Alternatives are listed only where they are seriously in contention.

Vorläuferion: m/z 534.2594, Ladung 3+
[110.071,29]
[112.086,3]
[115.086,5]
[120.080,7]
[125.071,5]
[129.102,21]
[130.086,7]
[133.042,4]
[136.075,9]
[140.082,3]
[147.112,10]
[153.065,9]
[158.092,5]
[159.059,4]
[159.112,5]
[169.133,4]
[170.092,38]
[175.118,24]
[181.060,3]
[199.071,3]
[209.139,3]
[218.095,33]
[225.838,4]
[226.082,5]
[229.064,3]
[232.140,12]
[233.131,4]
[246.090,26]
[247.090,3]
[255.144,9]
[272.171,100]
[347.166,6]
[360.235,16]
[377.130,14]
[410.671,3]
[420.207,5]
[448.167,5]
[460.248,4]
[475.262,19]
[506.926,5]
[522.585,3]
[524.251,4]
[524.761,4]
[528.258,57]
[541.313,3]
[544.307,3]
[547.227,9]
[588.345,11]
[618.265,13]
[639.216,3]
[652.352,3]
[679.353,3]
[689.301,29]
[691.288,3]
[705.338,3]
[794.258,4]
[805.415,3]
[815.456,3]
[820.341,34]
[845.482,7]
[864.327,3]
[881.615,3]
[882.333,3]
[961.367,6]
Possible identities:
1. ENEM(ox)HVGSLLN(deam)GRK	0.99
Modifications: oxidation on M4 and deamidation on N11; Elemental formula: C65H109N21O24S; Monoisotopic mass: 1599.7675 Da; Precursor error: -6.9 ppm; Intensity explained: 28%; Cleavages seen: 7 of 13; Residues the ladder does not order: E1-N2, E3-M4, H5-V6, G7-L9, G12-R13
Peaks accounted for:
| m/z | ion |
|---|---|
| 528.258 | prec-H2O+++ |
| 110.071 | imm(H) |
| 129.102 | y1-H2O+ |
| 475.262 | y4+ |
| 360.235 | y3+ |
| 588.345 | y5+ |
| 147.112 | y1+ |
| 130.086 | y1-NH3+ |
| 845.482 | y8+ |
| 226.082 | b2-H2O+ |
| 882.333 | b8-H2O+ |
| 112.086 | imm(R-NH3) |
| 679.353 | y12++ |
| 639.216 | b5-H2O+ |
| 541.313 | y10++ |

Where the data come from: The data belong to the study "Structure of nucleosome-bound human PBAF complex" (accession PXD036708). The sample is from Homo sapiens. The sample: strain: Expi293F; material: purified recombinant PBAF complex bound to acetylated nucleosome; treatment: DSS cross-linking with ADP-BeF3. Protein digestion was performed with trypsin. Mass spectrometer: Q Exactive. Fragmentation method: HCD.